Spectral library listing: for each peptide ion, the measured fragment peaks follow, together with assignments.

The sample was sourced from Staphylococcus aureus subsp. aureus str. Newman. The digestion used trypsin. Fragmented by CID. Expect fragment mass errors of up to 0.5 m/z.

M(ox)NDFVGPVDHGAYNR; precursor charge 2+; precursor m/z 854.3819
#1 mz=359.2 int=23 b3-H2O
#2 mz=377.1 int=93 b3
#3 mz=452.3 int=25 y3
#4 mz=460.2 int=25
#5 mz=479.2 int=26
#6 mz=496.3 int=36 a4
#7 mz=506.2 int=21
#8 mz=507.3 int=41 b4-NH3
#9 mz=523.4 int=27 y4
#10 mz=524.2 int=96 b4
#11 mz=534.5 int=29
#12 mz=543.5 int=62 y10 2+
#13 mz=560.2 int=20
#14 mz=578.3 int=21
#15 mz=580.3 int=117 y5
#16 mz=592.9 int=35 y11 2+
#17 mz=595.3 int=47 a5
#18 mz=606.1 int=59
#19 mz=607.2 int=20
#20 mz=623.3 int=89 b5
#21 mz=666.6 int=162 y12 2+
#22 mz=680.4 int=39 b6
#23 mz=681.5 int=32
#24 mz=717.4 int=305 y6
#25 mz=718.4 int=36 y6 isotope
#26 mz=724.1 int=81 y13 2+
#27 mz=763.6 int=22
#28 mz=777.1 int=20
#29 mz=781.0 int=33 y14 2+
#30 mz=782.1 int=29
#31 mz=786.1 int=22
#32 mz=790.9 int=23
#33 mz=800.0 int=22
#34 mz=804.6 int=41
#35 mz=808.7 int=88
#36 mz=813.4 int=70
#37 mz=814.2 int=107
#38 mz=819.0 int=502
#39 mz=819.6 int=130
#40 mz=822.6 int=999
#41 mz=823.5 int=37
#42 mz=832.2 int=164 y7
#43 mz=833.3 int=56 y7 isotope
#44 mz=836.3 int=93
#45 mz=837.0 int=130
#46 mz=845.6 int=170 precursor-H2O 2+
#47 mz=991.4 int=39 b9
#48 mz=1010.6 int=25 y9-H2O
#49 mz=1028.5 int=230 y9
#50 mz=1029.6 int=90 y9 isotope
#51 mz=1064.5 int=35
#52 mz=1067.7 int=52 y10-H2O
#53 mz=1068.6 int=54
#54 mz=1085.6 int=750 y10
#55 mz=1086.5 int=273 y10 isotope
#56 mz=1128.5 int=48 b10
#57 mz=1184.8 int=158 y11
#58 mz=1185.7 int=96 y11 isotope
#59 mz=1256.7 int=48 b12
#60 mz=1302.7 int=20
#61 mz=1331.7 int=57 y12
#62 mz=1332.8 int=28 y12 isotope
#63 mz=1419.7 int=21 b13
#64 mz=1534.8 int=19
ID confidence: almost certain, 99%

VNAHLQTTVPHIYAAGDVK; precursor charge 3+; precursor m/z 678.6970
#1 mz=235.2 int=62
#2 mz=246.1 int=116 y2
#3 mz=304.2 int=80
#4 mz=377.2 int=63
#5 mz=476.3 int=107
#6 mz=487.4 int=74 y9 2+
#7 mz=535.7 int=305 y10 2+
#8 mz=536.4 int=67
#9 mz=556.3 int=77
#10 mz=578.8 int=66
#11 mz=579.4 int=51
#12 mz=584.1 int=126 y16 3+
#13 mz=591.4 int=56
#14 mz=593.3 int=59
#15 mz=599.9 int=153 b11 2+
#16 mz=600.5 int=50
#17 mz=605.2 int=59
#18 mz=607.8 int=101
#19 mz=621.6 int=92
#20 mz=645.4 int=93 b6-H2O
#21 mz=646.2 int=89
#22 mz=647.7 int=71
#23 mz=648.6 int=55
#24 mz=649.6 int=59
#25 mz=654.0 int=55
#26 mz=656.2 int=140
#27 mz=656.9 int=80
#28 mz=660.6 int=141
#29 mz=661.5 int=147
#30 mz=663.4 int=91 b6
#31 mz=666.8 int=118
#32 mz=669.2 int=139
#33 mz=670.1 int=173
#34 mz=719.4 int=85
#35 mz=723.5 int=246 y7
#36 mz=737.9 int=53 b13 2+
#37 mz=741.8 int=70
#38 mz=750.7 int=91 y14 2+
#39 mz=752.6 int=53
#40 mz=804.1 int=81
#41 mz=807.2 int=157 y15 2+
#42 mz=825.5 int=120
#43 mz=833.4 int=134
#44 mz=836.5 int=145 y8
#45 mz=837.6 int=60
#46 mz=847.5 int=79 b8-H2O
#47 mz=864.5 int=73
#48 mz=865.6 int=48
#49 mz=868.2 int=112
#50 mz=875.6 int=93 y16 2+
#51 mz=886.3 int=89
#52 mz=895.2 int=999 b17 2+
#53 mz=896.1 int=86
#54 mz=911.3 int=60 y17 2+
#55 mz=913.6 int=50
#56 mz=944.8 int=123 b18 2+
#57 mz=946.5 int=186 b9-H2O
#58 mz=947.5 int=70 b9-H2O isotope
#59 mz=964.6 int=162 b9
#60 mz=980.5 int=131
#61 mz=1053.5 int=66
#62 mz=1070.6 int=181 y10
#63 mz=1071.6 int=59 y10 isotope
#64 mz=1095.4 int=79
ID confidence: almost certain, 99%